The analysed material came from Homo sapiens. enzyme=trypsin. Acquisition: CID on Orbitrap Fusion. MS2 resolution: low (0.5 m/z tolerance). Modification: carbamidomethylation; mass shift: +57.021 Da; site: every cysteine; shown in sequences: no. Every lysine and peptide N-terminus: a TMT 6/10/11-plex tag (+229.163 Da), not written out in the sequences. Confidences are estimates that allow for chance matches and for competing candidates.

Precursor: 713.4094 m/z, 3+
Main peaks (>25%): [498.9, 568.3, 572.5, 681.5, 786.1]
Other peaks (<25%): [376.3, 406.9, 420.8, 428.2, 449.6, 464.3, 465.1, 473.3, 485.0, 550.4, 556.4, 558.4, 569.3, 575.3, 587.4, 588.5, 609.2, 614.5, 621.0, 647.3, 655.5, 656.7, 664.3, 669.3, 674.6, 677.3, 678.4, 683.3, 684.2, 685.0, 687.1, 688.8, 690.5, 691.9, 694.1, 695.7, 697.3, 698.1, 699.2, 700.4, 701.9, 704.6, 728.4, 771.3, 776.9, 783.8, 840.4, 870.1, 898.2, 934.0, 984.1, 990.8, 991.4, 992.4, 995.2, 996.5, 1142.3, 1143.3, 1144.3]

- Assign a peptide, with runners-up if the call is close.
  KPGVGVFPSQDPAQPR (secure, 99%)

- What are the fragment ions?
  b11++ at 786.1, y5 at 568.3, b7++ at 572.5, b6++ at 498.9, y9 at 995.2, b6 at 996.5, y5 iso1 at 569.3, b7 at 1143.3, b1 at 587.4, y8++ at 449.6, y8 at 898.2, y6 at 683.3, b14++ at 934.0, b7 iso1 at 1144.3, b9++ at 664.3, b4 at 840.4, b1 iso1 at 588.5

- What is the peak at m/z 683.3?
  mz=683.3; ion=y6; description=the last 6 residues (DPAQPR), charge 1+

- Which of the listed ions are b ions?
  b1, b4, b6, b7, b9, b11 and b14.